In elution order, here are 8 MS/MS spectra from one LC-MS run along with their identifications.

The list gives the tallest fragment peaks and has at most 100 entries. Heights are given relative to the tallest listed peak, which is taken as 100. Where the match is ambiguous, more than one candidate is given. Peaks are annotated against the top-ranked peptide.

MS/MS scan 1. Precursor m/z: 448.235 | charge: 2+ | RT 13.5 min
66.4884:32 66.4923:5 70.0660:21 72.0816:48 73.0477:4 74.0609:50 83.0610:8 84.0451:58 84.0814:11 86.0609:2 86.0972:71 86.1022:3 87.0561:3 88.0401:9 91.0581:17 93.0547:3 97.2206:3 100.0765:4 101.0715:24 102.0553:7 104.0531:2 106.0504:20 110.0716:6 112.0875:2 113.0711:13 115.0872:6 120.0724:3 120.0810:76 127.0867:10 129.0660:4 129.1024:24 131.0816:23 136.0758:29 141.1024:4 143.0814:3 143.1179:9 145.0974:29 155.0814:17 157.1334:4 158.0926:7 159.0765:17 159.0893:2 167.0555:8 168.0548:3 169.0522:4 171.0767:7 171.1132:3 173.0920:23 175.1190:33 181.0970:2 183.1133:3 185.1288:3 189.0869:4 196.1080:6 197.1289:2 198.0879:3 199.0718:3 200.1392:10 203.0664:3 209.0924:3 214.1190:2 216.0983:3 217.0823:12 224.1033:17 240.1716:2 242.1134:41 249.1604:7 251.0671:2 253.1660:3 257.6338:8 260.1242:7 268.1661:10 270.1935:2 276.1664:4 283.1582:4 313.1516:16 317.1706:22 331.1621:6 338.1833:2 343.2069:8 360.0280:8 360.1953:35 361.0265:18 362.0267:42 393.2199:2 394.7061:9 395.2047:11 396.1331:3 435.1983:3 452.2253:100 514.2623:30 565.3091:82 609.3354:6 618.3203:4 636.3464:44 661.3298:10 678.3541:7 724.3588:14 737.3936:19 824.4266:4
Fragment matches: 74.0609 -> immonium T, 86.0972 -> immonium L/I, 112.0875 -> immonium R-NH3, 131.0816 -> a2, 136.0758 -> immonium Y, 158.0926 -> y1-NH3, 159.0765 -> b2, 175.1190 -> y1, 242.1134 -> b3-H2O, 260.1242 -> b3, 283.1582 -> y5++, 313.1516 -> b4-H2O, 331.1621 -> b4, 338.1833 -> y2, 360.1953 -> y7-H2O++, 395.2047 -> y3, 435.1983 -> y4-NH3, 452.2253 -> y4, 565.3091 -> y5, 636.3464 -> y6, 737.3936 -> y7, 824.4266 -> y8
Assignment: ASTALGGYR [confident]
Elemental formula: C38H62N12O13; Share of listed intensity explained: 42%; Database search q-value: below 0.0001; From protein: Flagellar motor protein (MXAN_4440, Q1D412)

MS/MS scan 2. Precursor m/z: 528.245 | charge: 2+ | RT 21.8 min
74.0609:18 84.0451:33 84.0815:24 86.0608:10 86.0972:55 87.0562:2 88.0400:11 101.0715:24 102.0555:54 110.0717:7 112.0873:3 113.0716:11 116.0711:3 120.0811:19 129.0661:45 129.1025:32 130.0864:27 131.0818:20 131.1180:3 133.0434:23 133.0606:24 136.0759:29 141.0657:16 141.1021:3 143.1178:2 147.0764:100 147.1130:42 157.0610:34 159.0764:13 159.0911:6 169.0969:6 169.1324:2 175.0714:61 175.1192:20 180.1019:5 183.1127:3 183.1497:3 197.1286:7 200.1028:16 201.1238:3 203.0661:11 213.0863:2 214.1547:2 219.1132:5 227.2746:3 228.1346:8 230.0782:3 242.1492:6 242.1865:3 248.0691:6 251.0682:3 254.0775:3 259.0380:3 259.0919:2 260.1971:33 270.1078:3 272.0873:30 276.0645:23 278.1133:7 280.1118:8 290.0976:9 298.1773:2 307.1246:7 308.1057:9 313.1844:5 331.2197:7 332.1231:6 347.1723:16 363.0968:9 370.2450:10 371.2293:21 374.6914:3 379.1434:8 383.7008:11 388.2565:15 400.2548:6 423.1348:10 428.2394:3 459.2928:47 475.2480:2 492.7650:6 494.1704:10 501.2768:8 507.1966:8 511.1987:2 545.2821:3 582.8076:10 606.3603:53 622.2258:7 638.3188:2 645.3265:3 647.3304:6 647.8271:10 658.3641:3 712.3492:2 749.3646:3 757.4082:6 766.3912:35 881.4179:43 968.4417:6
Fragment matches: 84.0451 -> immonium Q-NH3, 84.0815 -> immonium K-NH3, 86.0972 -> immonium L/I, 88.0400 -> immonium D, 101.0715 -> immonium Q, 120.0811 -> immonium F, 129.1025 -> y1-H2O, 130.0864 -> y1-NH3, 133.0434 -> immonium C(cam), 147.0764 -> a2, 147.1130 -> y1, 157.0610 -> b2-H2O, 175.0714 -> b2, 200.1028 -> int AQ, 203.0661 -> int SD, 214.1547 -> int QL-CO, 219.1132 -> int FA, 242.1492 -> int QL, 242.1865 -> y2-H2O, 248.0691 -> int DC(cam)-CO, 260.1971 -> y2, 272.0873 -> b3-H2O, 276.0645 -> int DC(cam), 280.1118 -> int C(cam)F-CO, 290.0976 -> b3, 308.1057 -> int C(cam)F, 313.1844 -> int AQL, 347.1723 -> int FAQ, 363.0968 -> int SDC(cam), 370.2450 -> y3-H2O, 371.2293 -> y3-NH3, 379.1434 -> int C(cam)FA, 383.7008 -> y6++, 388.2565 -> y3, 423.1348 -> int DC(cam)F, 459.2928 -> y4, 494.1704 -> int DC(cam)FA, 606.3603 -> y5, 749.3646 -> y6-NH3, 766.3912 -> y6, 881.4179 -> y7
Assignment: SSDC(cam)FAQLK [confident]
Elemental formula: C44H70N12O16S; Share of listed intensity explained: 66%; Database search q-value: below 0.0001; From protein: Tol-pal system protein YbgF (ygbF, Q1D227)

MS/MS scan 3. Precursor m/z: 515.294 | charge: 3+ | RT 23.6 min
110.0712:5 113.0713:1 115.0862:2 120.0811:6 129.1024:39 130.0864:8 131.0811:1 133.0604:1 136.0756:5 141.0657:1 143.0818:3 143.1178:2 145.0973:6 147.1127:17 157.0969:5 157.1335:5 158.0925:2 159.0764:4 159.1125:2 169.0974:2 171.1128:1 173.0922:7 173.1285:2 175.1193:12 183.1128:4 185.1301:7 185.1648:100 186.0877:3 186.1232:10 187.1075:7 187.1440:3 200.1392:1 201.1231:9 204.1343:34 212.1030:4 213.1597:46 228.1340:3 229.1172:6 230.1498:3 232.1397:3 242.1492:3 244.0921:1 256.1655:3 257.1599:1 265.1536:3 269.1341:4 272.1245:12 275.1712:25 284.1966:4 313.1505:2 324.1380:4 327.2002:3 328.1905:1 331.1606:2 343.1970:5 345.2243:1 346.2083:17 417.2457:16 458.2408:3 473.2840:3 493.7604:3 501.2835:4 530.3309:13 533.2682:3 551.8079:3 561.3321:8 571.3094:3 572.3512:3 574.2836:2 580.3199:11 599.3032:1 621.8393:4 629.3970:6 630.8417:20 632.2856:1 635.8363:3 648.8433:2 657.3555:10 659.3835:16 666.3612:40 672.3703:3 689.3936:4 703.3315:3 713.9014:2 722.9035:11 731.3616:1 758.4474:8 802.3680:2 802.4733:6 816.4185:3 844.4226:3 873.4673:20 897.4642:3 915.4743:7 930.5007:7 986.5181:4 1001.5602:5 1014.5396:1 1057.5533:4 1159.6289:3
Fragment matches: 115.0862 -> int AA-CO, 129.1024 -> y1-H2O, 130.0864 -> y1-NH3, 131.0811 -> int TG-CO, 141.0657 -> int TG-H2O, 143.0818 -> int AA, 145.0973 -> int AT-CO, 147.1127 -> y1, 157.1335 -> int LA-CO, 159.0764 -> int TG, 173.0922 -> int AT, 185.1301 -> int LA, 185.1648 -> a2, 186.1232 -> y2-H2O, 187.1075 -> y2-NH3, 201.1231 -> int EV-CO, 204.1343 -> y2, 213.1597 -> b2, 229.1172 -> int EV, 230.1498 -> int TK, 256.1655 -> int LAA, 257.1599 -> y3-H2O, 275.1712 -> y3, 284.1966 -> b3, 327.2002 -> b7-H2O++, 331.1606 -> int ATGT, 343.1970 -> int LATG, 346.2083 -> y4, 417.2457 -> y5, 458.2408 -> b9++, 501.2835 -> y10++, 530.3309 -> y6, 551.8079 -> y11++, 571.3094 -> y12-H2O++, 580.3199 -> y12++, 621.8393 -> y13-H2O++, 629.3970 -> y7, 630.8417 -> y13++, 657.3555 -> y14-H2O++, 666.3612 -> y14++, 713.9014 -> y15-H2O++, 722.9035 -> y15++, 758.4474 -> y8, 873.4673 -> y9, 897.4642 -> b9-H2O, 915.4743 -> b9, 1001.5602 -> y10, 1014.5396 -> b10, 1159.6289 -> y12
Assignment: VLATGTKDEVLAAAGK [confident]
Elemental formula: C67H118N18O23; Share of listed intensity explained: 75%; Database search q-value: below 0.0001; From protein: Lipoprotein (MXAN_0659, Q1DEJ6)

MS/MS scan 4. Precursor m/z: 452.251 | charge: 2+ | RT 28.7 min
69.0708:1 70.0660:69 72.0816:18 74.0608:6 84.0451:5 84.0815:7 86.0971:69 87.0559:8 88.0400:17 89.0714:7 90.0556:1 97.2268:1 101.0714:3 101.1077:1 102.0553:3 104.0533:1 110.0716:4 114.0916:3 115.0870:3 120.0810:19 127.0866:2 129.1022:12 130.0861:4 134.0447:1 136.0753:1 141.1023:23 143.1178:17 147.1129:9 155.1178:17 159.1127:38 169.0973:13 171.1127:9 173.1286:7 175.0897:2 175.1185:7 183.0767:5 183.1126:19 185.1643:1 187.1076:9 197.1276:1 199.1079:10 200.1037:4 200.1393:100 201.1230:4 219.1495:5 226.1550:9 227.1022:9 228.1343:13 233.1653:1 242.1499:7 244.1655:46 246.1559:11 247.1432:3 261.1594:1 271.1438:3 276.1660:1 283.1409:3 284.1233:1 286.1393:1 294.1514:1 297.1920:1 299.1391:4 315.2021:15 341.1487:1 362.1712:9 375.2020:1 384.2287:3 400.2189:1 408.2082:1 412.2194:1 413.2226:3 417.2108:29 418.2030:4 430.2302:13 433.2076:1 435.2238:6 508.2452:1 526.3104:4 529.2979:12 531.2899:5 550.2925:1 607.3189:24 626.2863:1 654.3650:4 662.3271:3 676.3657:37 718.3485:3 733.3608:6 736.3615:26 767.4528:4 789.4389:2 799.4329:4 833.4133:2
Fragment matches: 70.0660 -> immonium P, 72.0816 -> immonium V, 84.0815 -> immonium K-NH3, 86.0971 -> immonium L/I, 87.0559 -> a1, 88.0400 -> immonium D, 101.1077 -> immonium K, 120.0810 -> immonium F, 129.1022 -> y1-H2O, 130.0861 -> y1-NH3, 141.1023 -> int AP-CO, 147.1129 -> y1, 169.0973 -> int AP, 200.1393 -> a2, 219.1495 -> int FV-CO, 226.1550 -> y2-H2O, 228.1343 -> b2, 233.1653 -> int IF-CO, 244.1655 -> y2, 247.1432 -> int FV, 261.1594 -> int IF, 284.1233 -> int DAP, 286.1393 -> int VDA, 297.1920 -> y3-H2O, 315.2021 -> y3, 362.1712 -> int FVD, 375.2020 -> b3, 412.2194 -> y4-H2O, 430.2302 -> y4, 433.2076 -> int FVDA, 529.2979 -> y5, 676.3657 -> y6
Assignment: NIFVDAPK [confident]
Elemental formula: C42H66N10O12; Share of listed intensity explained: 59%; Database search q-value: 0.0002; From protein: Uncharacterized protein (MXAN_5512, Q1D118)

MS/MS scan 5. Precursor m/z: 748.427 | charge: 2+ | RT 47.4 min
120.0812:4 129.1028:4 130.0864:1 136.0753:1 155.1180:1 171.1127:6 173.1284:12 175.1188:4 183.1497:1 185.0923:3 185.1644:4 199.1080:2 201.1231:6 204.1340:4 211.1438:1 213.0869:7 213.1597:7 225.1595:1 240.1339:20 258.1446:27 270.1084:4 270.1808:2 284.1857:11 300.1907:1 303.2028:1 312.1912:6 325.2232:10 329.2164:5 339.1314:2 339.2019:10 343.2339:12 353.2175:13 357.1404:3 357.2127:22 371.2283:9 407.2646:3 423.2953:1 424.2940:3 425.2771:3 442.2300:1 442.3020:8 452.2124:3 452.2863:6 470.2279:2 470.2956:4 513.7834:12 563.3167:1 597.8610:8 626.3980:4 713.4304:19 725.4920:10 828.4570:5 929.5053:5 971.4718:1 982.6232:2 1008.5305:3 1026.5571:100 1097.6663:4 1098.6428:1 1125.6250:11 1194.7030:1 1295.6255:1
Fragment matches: 171.1127 -> b2, 173.1284 -> int SI-CO, 175.1188 -> y1, 183.1497 -> int PL-CO, 185.0923 -> int SP, 185.1644 -> int IV-CO, 199.1080 -> int PT, 201.1231 -> int SI, 211.1438 -> int PL, 213.1597 -> int IV, 240.1339 -> b3-H2O, 258.1446 -> b3, 300.1907 -> int SIV, 339.2019 -> int PLQ, 343.2339 -> a4, 353.2175 -> b4-H2O, 357.2127 -> int GSIV, 371.2283 -> b4, 442.3020 -> a5, 452.2863 -> b5-H2O, 470.2956 -> b5, 513.7834 -> y9++, 563.3167 -> y10++, 626.3980 -> y5, 713.4304 -> y6, 828.4570 -> y7, 929.5053 -> y8, 1026.5571 -> y9, 1125.6250 -> y10
Assignment: IGSIVPTDSPLQLR [confident]
Elemental formula: C66H114N18O21; Share of listed intensity explained: 75%; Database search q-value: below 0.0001; From protein: DUF4178 domain-containing protein (MXAN_1181, Q1DD33)

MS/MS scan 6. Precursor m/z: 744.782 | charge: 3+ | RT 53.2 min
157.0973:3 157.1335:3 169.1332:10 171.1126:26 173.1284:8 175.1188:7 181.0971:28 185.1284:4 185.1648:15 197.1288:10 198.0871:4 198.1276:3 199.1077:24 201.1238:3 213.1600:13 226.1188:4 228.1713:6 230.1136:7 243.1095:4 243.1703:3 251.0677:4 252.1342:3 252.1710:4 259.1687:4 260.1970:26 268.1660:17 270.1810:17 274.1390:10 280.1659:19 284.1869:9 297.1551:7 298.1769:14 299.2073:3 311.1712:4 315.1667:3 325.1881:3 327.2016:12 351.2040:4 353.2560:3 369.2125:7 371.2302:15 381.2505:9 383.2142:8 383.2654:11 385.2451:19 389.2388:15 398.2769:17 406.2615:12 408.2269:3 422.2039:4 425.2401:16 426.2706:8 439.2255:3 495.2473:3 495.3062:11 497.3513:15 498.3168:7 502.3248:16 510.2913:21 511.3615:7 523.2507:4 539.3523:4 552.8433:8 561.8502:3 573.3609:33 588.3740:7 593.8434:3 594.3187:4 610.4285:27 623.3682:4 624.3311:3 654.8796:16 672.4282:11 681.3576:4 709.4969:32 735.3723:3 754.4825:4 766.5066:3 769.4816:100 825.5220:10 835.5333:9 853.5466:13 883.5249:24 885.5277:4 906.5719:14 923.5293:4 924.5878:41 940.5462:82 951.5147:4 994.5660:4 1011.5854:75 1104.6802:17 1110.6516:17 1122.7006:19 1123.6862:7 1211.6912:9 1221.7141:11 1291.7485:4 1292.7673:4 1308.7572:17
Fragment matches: 157.0973 -> int VG, 157.1335 -> int AL-CO, 169.1332 -> int PV-CO, 171.1126 -> int GL, 173.1284 -> int TV-CO, 181.0971 -> int PT-H2O, 185.1284 -> int AL, 185.1648 -> int LV-CO, 197.1288 -> int PV, 199.1077 -> int PT, 201.1238 -> int TV, 213.1600 -> int LV, 228.1713 -> b2, 243.1095 -> int AGN, 243.1703 -> y2-NH3, 260.1970 -> y2, 268.1660 -> b3-NH3, 270.1810 -> int GLV, 280.1659 -> int PTV-H2O, 298.1769 -> int PTV, 299.2073 -> int KGL, 311.1712 -> int NPV, 315.1667 -> int VGSA, 369.2125 -> int APTV, 371.2302 -> y3-H2O, 381.2505 -> b4-NH3, 383.2654 -> int GLVL, 385.2451 -> y7++, 389.2388 -> y3, 398.2769 -> b4, 502.3248 -> y4, 510.2913 -> int PVALE, 552.8433 -> b12-H2O++, 561.8502 -> b12++, 573.3609 -> y5, 610.4285 -> b6, 654.8796 -> y13++, 672.4282 -> y6, 709.4969 -> b7, 769.4816 -> y7, 835.5333 -> b9-H2O, 853.5466 -> b9, 883.5249 -> y8, 906.5719 -> b10-H2O, 923.5293 -> y9-NH3, 924.5878 -> b10, 940.5462 -> y9, 994.5660 -> y10-NH3, 1011.5854 -> y10, 1104.6802 -> b12-H2O, 1110.6516 -> y11, 1122.7006 -> b12, 1211.6912 -> y12, 1308.7572 -> y13
Assignment: VKGLVLVGSAPTVAGNPVALELK [confident]
Elemental formula: C102H178N26O29; Share of listed intensity explained: 78%; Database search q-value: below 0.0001; From protein: Hydrolase, alpha/beta fold family (MXAN_0201, Q1DFU0)

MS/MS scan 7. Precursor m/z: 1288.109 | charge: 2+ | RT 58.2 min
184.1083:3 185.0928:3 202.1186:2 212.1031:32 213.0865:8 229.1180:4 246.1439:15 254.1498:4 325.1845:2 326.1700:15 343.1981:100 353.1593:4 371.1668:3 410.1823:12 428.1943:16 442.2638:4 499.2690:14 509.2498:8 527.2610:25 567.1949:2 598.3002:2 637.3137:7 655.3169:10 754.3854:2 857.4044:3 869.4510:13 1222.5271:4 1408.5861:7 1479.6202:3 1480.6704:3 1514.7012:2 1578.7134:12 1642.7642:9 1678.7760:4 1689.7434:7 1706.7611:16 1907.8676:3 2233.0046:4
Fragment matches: 184.1083 -> int PN-CO, 185.0928 -> int PS, 212.1031 -> int PN, 229.1180 -> y2-NH3, 246.1439 -> y2, 254.1498 -> b3-H2O, 325.1845 -> y3-H2O, 326.1700 -> y3-NH3, 343.1981 -> y3, 353.1593 -> int PSW-H2O, 371.1668 -> int PSW, 428.1943 -> int PSWG, 442.2638 -> y4, 527.2610 -> int PSWGV, 754.3854 -> y7-H2O, 869.4510 -> y8, 1222.5271 -> b11, 1408.5861 -> b12, 1479.6202 -> b13, 1514.7012 -> b14-CH4SO, 1578.7134 -> b14, 1642.7642 -> b16-CH4SO, 1678.7760 -> a16, 1689.7434 -> b16-NH3, 1706.7611 -> b16, 2233.0046 -> b21
Assignment: ISATDTNM(ox)KEDWAVGAPSWGVPNL [fairly confident]
Elemental formula: C113H171N29O38S; Share of listed intensity explained: 81%; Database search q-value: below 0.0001; From protein: Lipoprotein (MXAN_7199, Q1CWB1)

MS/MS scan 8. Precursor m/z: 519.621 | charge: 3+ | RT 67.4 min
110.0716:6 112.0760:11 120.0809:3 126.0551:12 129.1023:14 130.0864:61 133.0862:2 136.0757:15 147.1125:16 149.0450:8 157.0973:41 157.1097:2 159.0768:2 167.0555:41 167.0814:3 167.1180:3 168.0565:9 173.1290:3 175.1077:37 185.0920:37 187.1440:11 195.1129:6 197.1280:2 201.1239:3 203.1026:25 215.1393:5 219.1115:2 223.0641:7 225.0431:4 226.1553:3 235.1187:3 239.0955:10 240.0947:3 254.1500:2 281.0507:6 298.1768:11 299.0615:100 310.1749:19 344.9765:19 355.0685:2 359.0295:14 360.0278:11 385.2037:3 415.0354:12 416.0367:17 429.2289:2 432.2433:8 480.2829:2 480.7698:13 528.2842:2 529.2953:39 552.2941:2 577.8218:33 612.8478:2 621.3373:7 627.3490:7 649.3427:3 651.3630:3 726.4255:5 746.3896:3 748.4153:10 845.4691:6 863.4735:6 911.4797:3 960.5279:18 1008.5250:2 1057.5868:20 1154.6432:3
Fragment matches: 110.0716 -> immonium H, 120.0809 -> immonium F, 129.1023 -> y1-H2O, 130.0864 -> y1-NH3, 136.0757 -> immonium Y, 147.1125 -> y1, 167.1180 -> int PP-CO, 173.1290 -> int LS-CO, 175.1077 -> a2, 185.0920 -> b2-H2O, 187.1440 -> int TL-CO, 195.1129 -> int PP, 197.1280 -> int TL-H2O, 201.1239 -> int LS, 203.1026 -> b2, 215.1393 -> int TL, 219.1115 -> int FA, 235.1187 -> int PH, 298.1768 -> b3-H2O, 310.1749 -> y2, 385.2037 -> b4-H2O, 432.2433 -> y7++, 480.2829 -> y4, 480.7698 -> y8++, 529.2953 -> y9++, 552.2941 -> int PHVFA, 577.8218 -> y10++, 621.3373 -> y11++, 627.3490 -> y5, 649.3427 -> int PPHVFA, 651.3630 -> int PHVFAV, 726.4255 -> y6, 863.4735 -> y7, 960.5279 -> y8, 1057.5868 -> y9, 1154.6432 -> y10
Assignment: TTLSPPPHVFAVYK [confident]
Elemental formula: C75H113N17O19; Share of listed intensity explained: 55%; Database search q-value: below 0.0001; From protein: Outer membrane protein P1 (MXAN_7040, Q1CWS0)

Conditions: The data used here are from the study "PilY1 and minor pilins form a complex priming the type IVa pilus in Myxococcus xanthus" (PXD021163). The specimen is from Myxococcus xanthus DK 1622. Sample details: strain: DK1622 derivative. Proteins were proteolysed with trypsin. Acquisition instrument: Q Exactive.